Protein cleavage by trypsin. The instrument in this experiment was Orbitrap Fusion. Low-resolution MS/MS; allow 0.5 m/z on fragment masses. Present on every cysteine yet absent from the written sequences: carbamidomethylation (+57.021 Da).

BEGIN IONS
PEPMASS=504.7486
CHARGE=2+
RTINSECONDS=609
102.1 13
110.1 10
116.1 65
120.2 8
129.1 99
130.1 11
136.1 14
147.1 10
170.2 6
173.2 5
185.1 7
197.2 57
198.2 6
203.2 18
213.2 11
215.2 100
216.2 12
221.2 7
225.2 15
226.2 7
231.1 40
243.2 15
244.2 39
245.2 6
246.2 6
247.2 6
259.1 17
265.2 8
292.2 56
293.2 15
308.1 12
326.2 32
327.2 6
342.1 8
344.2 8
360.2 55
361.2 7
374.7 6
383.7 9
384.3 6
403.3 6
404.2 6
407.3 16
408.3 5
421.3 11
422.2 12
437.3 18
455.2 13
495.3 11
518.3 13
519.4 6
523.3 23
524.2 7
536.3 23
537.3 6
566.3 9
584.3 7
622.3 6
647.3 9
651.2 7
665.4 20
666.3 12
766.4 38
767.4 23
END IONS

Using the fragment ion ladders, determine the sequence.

The 2+ precursor at m/z 504.7486 corresponds to a neutral mass of 1007.483 Da.

Start at 19.018 (water plus a proton) and follow the y series from the C-terminus:
y1 116.1: +97.1 = P
y2 244.2: +128.1 = K/Q
y3 407.3: +163.1 = Y
y4 536.3: +129.0 = E
y5 665.4: +129.1 = E
y6 766.4: +101.0 = T
Last y -> MH+ (whole peptide): 242.1 = maybe E + L/I, or K/Q + N; order not shown

The b-ion series, read from the N-terminus, with a start of 1.007 (one proton):
b2 243.2: +242.2 = maybe E + L/I, or K/Q + N; order not shown
b3 344.2: +101.0 = T

That gives [242.2]TEEY(K/Q)P; these steps do not settle the rest.

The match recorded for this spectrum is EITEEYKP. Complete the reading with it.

EI weighs 242.127, for the gap of 242.2.
Calculated mass 1007.481 Da; observed 1007.483 Da.

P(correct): 99%
Peak annotations: a(1) 102.1; y(1) 116.1; Imm-Y 136.1; a(2) 215.2; b(2)-H2O 225.2; b(2) 243.2; y(2) 244.2; b(3)-H2O 326.2; b(3) 344.2; y(6)++ 383.7; y(3) 407.3; y(3) isotope 408.3; b(4)-H2O 455.2; y(4)-H2O 518.3; y(4) 536.3; y(4) isotope 537.3; b(5)-H2O 584.3; y(5)-H2O 647.3; y(5) 665.4; y(6) 766.4; y(6) isotope 767.4